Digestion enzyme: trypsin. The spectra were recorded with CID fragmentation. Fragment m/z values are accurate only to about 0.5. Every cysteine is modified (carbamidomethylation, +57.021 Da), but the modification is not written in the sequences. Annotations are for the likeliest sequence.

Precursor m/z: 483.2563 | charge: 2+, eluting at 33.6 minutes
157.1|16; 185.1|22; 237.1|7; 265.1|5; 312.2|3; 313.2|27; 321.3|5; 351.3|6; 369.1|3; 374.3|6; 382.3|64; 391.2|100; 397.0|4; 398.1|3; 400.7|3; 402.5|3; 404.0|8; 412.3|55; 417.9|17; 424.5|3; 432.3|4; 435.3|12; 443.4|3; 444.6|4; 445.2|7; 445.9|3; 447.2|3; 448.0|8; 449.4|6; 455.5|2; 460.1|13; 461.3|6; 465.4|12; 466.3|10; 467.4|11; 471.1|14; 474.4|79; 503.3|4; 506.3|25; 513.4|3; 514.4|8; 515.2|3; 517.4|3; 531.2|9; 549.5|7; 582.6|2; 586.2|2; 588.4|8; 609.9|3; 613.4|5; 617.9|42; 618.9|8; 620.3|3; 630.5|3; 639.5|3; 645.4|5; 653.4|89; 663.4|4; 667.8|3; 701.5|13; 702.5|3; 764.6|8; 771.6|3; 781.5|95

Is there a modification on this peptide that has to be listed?
No, there is none to report.

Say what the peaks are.
  157.1 a2
  185.1 b2
  313.2 b3
  321.3 y3
  391.2 y7 2+
  435.3 y4
  460.1 b4
  474.4 parent-H2O 2+
  506.3 y5
  513.4 b5-H2O
  514.4 b5-NH3
  515.2 b5-NH3 M+1
  531.2 b5
  645.4 b6
  653.4 y6
  781.5 y7

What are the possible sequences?
AIQFANSSK (very strong)

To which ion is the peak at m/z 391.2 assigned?
m/z 391.2 represents y7 2+, namely the last 7 residues (QFANSSK), charge 2+.

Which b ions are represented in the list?
b2, b3, b4, b5 and b6.

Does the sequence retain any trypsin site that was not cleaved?
Missed cleavages: none.

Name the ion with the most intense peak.
The signal at m/z 391.2 corresponds to y7 2+, namely the last 7 residues (QFANSSK), charge 2+.